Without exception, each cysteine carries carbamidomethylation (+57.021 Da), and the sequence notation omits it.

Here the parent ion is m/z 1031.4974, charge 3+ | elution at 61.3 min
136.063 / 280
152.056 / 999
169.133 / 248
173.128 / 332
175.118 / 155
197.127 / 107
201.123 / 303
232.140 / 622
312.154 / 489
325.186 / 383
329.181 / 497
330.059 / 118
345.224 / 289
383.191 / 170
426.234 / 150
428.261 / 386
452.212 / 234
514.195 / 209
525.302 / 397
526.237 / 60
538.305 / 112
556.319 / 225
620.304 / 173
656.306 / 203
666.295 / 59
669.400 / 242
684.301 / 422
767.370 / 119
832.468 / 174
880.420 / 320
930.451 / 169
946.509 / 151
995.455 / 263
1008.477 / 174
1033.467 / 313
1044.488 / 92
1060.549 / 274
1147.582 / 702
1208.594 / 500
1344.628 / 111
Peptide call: TVQPVPM[+15.9949]GPDGLPVDASAVSNNYIQT[+79.9663]LGR, 99%
Modified residues: oxidation on M7 and phosphorylation on T26
Calculated mass: 3091.4686 Da
Mass error: +0.6 ppm
Share of listed intensity explained: 66%
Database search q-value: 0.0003
Precursor neutral mass: 3091.470 Da
Peak annotations:
136.063 / 280 (?)
152.056 / 999 (?)
169.133 / 248 (PV-CO internal)
173.128 / 332 (a2)
175.118 / 155 (y1)
197.127 / 107 (PV internal)
201.123 / 303 (b2)
232.140 / 622 (y2)
312.154 / 489 (b3-NH3)
325.186 / 383 (VQP internal)
329.181 / 497 (b3)
330.059 / 118 (?)
345.224 / 289 (y3)
383.191 / 170 (PDGL internal)
426.234 / 150 (b4)
428.261 / 386 (y4-H3PO4)
452.212 / 234 (?)
514.195 / 209 (PM[+15.9949]GPD internal)
525.302 / 397 (b5)
526.237 / 60 (y4)
538.305 / 112 (?)
556.319 / 225 (y5-H3PO4)
620.304 / 173 (?)
656.306 / 203 (?)
666.295 / 59 (?)
669.400 / 242 (y6-H3PO4)
684.301 / 422 (?)
767.370 / 119 (?)
832.468 / 174 (y7-H3PO4)
880.420 / 320 (?)
930.451 / 169 (y7)
946.509 / 151 (y8-H3PO4)
995.455 / 263 (?)
1008.477 / 174 (?)
1033.467 / 313 (?)
1044.488 / 92 (y8)
1060.549 / 274 (y9-H3PO4)
1147.582 / 702 (y10-H3PO4)
1208.594 / 500 (b12)
1344.628 / 111 (y11)

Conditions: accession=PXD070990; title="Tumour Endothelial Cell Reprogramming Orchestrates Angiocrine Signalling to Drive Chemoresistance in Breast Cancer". Species sampled: Mus musculus. Experimental condition: strain: MMTV-PyMT tumour-derived cancer cells; material: cultured tumour epithelial cells; time: 2 days; extract: phosphopeptides (TiO2 enrichment). Protease used: trypsin. Mass spectrometer: Q Exactive.